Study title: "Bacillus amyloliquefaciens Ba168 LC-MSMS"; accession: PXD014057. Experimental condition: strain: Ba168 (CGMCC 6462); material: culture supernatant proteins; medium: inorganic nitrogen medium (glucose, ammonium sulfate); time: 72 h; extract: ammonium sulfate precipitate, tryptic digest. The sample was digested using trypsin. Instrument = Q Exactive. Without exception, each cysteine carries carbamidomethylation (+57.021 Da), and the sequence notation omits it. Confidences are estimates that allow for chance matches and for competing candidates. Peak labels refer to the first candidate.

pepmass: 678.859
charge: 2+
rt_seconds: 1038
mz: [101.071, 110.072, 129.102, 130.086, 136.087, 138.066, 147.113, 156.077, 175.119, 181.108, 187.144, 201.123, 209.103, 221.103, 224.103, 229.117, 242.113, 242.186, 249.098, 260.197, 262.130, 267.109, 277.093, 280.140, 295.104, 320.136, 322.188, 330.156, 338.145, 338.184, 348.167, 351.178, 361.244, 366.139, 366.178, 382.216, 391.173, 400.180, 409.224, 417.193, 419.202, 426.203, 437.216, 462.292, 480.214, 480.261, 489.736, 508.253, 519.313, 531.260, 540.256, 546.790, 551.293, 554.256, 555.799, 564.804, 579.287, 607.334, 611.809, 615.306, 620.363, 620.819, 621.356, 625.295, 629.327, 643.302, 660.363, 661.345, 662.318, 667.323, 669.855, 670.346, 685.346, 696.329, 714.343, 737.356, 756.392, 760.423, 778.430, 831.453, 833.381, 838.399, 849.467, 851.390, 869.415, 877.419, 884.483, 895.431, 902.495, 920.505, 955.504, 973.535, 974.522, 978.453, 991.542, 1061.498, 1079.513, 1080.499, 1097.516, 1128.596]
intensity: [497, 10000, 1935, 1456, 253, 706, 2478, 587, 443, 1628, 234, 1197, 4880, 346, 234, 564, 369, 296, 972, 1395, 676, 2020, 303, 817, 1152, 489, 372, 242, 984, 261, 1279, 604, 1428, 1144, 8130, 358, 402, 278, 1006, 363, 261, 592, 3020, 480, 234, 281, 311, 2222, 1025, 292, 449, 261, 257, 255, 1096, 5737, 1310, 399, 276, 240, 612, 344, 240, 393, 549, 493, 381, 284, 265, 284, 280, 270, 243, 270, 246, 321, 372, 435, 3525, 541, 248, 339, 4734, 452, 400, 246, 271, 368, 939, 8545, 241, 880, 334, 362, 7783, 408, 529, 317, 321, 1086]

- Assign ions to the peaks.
  - y1, 147.113
- y2, 260.197
- y3, 361.244
- y4, 462.292
- y5, 519.313
- y6, 620.363
- y8, 778.430
- y9, 849.467
- y10, 920.505
- y11, 991.542
- y12, 1128.596
- y12^2+, 564.804
- y13^2+, 629.327
- b2, 229.117
- b3, 366.178
- b4, 437.216
- b5, 508.253
- b6, 579.287
- b8, 737.356
- b9, 838.399
- b10, 895.431
- b12, 1097.516
- y1-H2O, 129.102
- y1-NH3, 130.086
- y2-H2O, 242.186
- y7-NH3, 660.363
- y8-H2O, 760.423
- y9-H2O, 831.453
- y10-H2O, 902.495
- y11-H2O, 973.535
- y11-NH3, 974.522
- y12-H2O^2+, 555.799
- y13-NH3^2+, 620.819
- b3-H2O, 348.167
- b4-H2O, 419.202
- b7-H2O, 662.318
- b10-H2O, 877.419
- b11-H2O, 978.453
- b11-H2O^2+, 489.736
- b12-H2O, 1079.513
- b12-H2O^2+, 540.256
- a2, 201.123
- a3, 338.184
- a6, 551.293
- precursor-H2O^2+, 669.855
- precursor-NH3^2+, 670.346
- int. HA-CO, 181.108
- int. HA, 209.103
- int. EH-H2O, 249.098
- int. EH, 267.109
- int. HAA, 280.140
- int. EHA-H2O, 320.136
- int. EHA, 338.145
- int. HAAA, 351.178
- H immonium, 110.072

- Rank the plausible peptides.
  VEHAAATGTGTTLK
How sure: 99%

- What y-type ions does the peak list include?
  y1, y2, y3, y4, y5, y6, y8, y9, y10, y11, y12 and y13.

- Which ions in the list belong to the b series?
  b2, b3, b4, b5, b6, b8, b9, b10 and b12.

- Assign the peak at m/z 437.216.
  m/z 437.216 represents b4, namely the first 4 residues (VEHA), charge 1+.